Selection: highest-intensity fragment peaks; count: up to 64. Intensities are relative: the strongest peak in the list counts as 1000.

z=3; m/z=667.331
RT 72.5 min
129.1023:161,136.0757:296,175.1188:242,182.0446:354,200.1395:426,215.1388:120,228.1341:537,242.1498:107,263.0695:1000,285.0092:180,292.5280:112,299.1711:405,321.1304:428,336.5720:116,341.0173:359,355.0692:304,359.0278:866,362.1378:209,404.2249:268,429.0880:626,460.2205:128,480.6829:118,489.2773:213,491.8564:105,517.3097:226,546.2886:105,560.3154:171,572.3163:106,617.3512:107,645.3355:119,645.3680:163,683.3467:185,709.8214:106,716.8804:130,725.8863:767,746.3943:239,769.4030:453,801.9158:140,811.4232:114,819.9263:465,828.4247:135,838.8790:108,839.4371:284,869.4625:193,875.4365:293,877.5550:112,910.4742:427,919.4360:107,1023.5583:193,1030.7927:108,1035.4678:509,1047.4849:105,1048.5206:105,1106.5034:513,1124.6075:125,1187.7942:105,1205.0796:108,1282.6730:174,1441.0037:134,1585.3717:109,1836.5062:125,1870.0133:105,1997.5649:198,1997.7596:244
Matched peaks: y1 (175.1188), int. AGV (228.1341), int. IAG (242.1498), b2 (263.0695), b3 (362.1378), y4 (546.2886), y5 (683.3467), y14-H2O^2 (716.8804), y14^2 (725.8863), y15^2 (769.4030), y16^2 (819.9263), y7 (839.4371), y17^2 (869.4625), y8 (910.4742), y9 (1023.5583), y10 (1124.6075), y12 (1282.6730)
Top hit: DM[Oxidation]VTSPAGTTIAGVHELER - 99%
Modified residues: oxidation on M2
Calculated monoisotopic mass: 1998.9681 Da
Bond coverage: 12 of 18
Protein: Pyrroline-5-carboxylate reductase (CHLRE_03g154550v5, A8J7M2)
Position in protein: 305-323
Taxon: Chlamydomonas reinhardtii

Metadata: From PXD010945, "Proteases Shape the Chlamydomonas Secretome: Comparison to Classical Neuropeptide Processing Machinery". Taxonomy: Chlamydomonas reinhardtii. Recorded for this sample: material: soluble secretome of mating gametes; extract: SDS-PAGE gel slice, tryptic digest. Enzyme used for proteolysis: trypsin. The instrument was Orbitrap Fusion.